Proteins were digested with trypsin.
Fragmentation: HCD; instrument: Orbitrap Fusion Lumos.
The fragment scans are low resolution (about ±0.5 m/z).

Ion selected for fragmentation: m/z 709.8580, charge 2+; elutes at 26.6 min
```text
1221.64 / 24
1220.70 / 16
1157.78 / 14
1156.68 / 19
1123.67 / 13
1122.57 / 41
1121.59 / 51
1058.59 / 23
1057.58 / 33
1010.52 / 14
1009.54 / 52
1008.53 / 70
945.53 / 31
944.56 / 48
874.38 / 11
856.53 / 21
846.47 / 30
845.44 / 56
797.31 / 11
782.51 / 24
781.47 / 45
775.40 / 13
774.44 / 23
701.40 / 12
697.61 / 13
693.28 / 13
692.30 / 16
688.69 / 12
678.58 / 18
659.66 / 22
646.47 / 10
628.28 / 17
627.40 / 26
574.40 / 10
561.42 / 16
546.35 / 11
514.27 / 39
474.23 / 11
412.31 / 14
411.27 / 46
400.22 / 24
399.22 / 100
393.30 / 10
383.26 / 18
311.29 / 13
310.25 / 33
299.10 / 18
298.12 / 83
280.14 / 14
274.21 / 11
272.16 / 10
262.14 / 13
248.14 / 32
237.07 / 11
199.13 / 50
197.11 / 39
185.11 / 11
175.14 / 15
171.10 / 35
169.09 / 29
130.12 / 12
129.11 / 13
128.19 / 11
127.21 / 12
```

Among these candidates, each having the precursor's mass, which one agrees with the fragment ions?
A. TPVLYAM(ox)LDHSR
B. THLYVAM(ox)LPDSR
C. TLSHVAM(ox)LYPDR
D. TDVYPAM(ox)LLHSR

A = TPVLYAM(ox)LDHSR. Matching the b and y ions to the spectrum gives 17 for A, 6 for B, 2 for C and 5 for D.

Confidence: confident
Ion assignments: 175.14 -> y1, 262.14 -> y2, 399.22 -> y3, 514.27 -> y4, 627.40 -> y5, 774.44 -> y6, 845.44 -> y7, 1008.53 -> y8, 1121.59 -> y9, 561.42 -> y9(2+), 1220.70 -> y10, 659.66 -> y11(2+), 199.13 -> b2, 298.12 -> b3, 411.27 -> b4, 574.40 -> b5, 280.14 -> b3-H2O, 393.30 -> b4-H2O, 171.10 -> a2, 383.26 -> a4, 546.35 -> a5, 400.22 -> y3 M+1, 412.31 -> b4 M+1, 775.40 -> y6 M+1, 846.47 -> y7 M+1, 1009.54 -> y8 M+1, 1122.57 -> y9 M+1